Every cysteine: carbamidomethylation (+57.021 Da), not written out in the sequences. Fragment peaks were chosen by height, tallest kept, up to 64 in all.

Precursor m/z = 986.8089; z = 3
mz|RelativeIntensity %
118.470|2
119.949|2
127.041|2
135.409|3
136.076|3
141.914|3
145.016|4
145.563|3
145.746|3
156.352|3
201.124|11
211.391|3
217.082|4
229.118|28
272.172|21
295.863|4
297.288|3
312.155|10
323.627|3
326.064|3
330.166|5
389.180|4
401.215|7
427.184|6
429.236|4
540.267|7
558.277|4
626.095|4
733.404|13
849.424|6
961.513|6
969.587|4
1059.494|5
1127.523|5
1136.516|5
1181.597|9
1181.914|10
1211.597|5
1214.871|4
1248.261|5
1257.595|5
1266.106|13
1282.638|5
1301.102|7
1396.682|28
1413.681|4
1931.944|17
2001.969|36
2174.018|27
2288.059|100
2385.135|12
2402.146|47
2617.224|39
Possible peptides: {"VELSEINGDAGSNYINASYIDGFKEPR": 0.99}
Precursor error: +0.2 ppm
Explained intensity: 63%
Backbone bonds with an ion: 14 of 26
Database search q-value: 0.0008
Protein match: Receptor-type tyrosine-protein phosphatase C (PTPRC, P08575)
Taxon: Homo sapiens
Observed mass: 2957.405 Da
Fragment ions:
136.08 Y immonium
201.12 a2
217.08 int SE
229.12 b2
272.17 y2
312.16 int ELS-H2O
330.17 int ELS
401.22 y3
429.24 b4
540.27 b5-H2O
558.28 b5
733.40 y6
961.51 y8
1211.60 y10
1282.64 y11
1396.68 y12
2001.97 y18
2174.02 y20
2288.06 y21
2617.22 y24

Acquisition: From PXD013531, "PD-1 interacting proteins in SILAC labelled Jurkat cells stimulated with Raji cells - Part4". Origin (species): Homo sapiens. Sample conditions: strain: Jurkat T cells with heavy-labelled Raji B cells; material: PD-1-OST affinity-purified complexes from cell lysate; extract: Strep-Tactin affinity purification. Enzymatic digestion was performed using trypsin. Instrument | Orbitrap Fusion Lumos. The peak lists were processed by MaxQuant, which moves fragments of known charge to their 1+ m/z.